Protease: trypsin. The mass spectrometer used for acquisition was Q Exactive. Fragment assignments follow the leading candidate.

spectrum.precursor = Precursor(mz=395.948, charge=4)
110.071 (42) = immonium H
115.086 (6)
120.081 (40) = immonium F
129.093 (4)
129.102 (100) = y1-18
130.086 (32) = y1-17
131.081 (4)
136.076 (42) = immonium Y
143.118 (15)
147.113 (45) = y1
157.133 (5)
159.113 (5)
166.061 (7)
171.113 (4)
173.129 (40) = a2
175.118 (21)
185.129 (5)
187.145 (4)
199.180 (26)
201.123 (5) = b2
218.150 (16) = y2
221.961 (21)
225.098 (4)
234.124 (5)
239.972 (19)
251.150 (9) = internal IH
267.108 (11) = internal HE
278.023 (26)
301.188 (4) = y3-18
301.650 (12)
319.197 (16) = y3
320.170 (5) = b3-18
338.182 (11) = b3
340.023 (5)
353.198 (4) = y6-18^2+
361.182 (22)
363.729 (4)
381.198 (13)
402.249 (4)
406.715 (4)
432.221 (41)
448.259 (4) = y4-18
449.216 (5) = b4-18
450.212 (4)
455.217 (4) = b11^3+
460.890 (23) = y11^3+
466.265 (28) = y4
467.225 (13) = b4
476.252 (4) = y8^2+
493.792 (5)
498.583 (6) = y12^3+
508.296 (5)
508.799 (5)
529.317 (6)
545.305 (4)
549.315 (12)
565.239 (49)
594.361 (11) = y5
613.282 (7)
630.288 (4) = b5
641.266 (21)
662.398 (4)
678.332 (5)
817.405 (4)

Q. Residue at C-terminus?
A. K (lysine).

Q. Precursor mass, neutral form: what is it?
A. The expression (m/z − 1.00728) × 4 evaluates to 1579.763 Da.

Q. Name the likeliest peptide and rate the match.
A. SIHEYNNEKFTAK (0.99)

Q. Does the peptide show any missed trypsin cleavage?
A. Missed sites: 1, after K9.

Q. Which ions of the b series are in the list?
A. b2, b3, b4, b5 and b11.

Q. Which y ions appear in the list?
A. y1, y2, y3, y4, y5, y8, y11 and y12.